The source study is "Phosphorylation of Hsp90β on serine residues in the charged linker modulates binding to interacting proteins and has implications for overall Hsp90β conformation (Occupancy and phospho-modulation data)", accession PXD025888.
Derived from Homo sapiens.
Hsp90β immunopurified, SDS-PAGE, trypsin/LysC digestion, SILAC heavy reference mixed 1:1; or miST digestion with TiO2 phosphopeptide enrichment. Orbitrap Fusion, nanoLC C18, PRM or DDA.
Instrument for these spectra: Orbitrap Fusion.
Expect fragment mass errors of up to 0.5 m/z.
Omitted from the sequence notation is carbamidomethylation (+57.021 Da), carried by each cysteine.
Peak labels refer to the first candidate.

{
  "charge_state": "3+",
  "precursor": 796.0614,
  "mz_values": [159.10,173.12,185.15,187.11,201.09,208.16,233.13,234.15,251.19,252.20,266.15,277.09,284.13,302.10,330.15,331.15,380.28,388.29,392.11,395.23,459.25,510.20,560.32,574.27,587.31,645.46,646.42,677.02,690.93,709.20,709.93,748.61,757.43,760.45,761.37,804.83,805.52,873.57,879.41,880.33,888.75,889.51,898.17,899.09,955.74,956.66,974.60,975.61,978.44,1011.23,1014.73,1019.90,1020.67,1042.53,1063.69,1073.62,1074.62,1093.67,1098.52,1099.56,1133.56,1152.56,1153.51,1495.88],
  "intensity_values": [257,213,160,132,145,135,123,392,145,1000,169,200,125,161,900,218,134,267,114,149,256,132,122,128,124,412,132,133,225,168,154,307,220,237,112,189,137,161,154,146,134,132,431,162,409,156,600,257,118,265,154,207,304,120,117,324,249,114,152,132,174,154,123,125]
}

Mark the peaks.
y2 at 252.20, b3-H2O at 330.15, y8 at 974.60, y16++ at 898.17, y5 at 645.46, y17++ at 955.74, y2-H2O at 234.15, y9 at 1073.62, y13++ at 748.61, y3 at 388.29, y18-H2O++ at 1011.23, imm. W at 159.10, y8 isotope at 975.61, y4 at 459.25, y9 isotope at 1074.62, y6 at 760.45, y12++ at 690.93, b14++ at 757.43, a2 at 173.12, y18++ at 1019.90, y14++ or b15-H2O++ at 804.83, y7 at 873.57, b2 at 201.09, y5 isotope at 646.42, b5-H2O or y15-H2O+++ at 574.27, y13 at 1495.88, y19++ at 1093.67, y6 isotope at 761.37

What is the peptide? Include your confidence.
EAM[Oxidation]EDGEIDGNK[Label:13C(6)15N(2)]VTLDWAK[Label:13C(6)15N(2)]PK[Label:13C(6)15N(2)] - 99%

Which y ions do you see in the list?
y2, y3, y4, y5, y6, y7, y8, y9, y12, y13, y16, y17, y18 and y19.

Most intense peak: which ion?
The peak at m/z 252.20 belongs to y2, i.e. the last 2 residues (PK), charge 1+.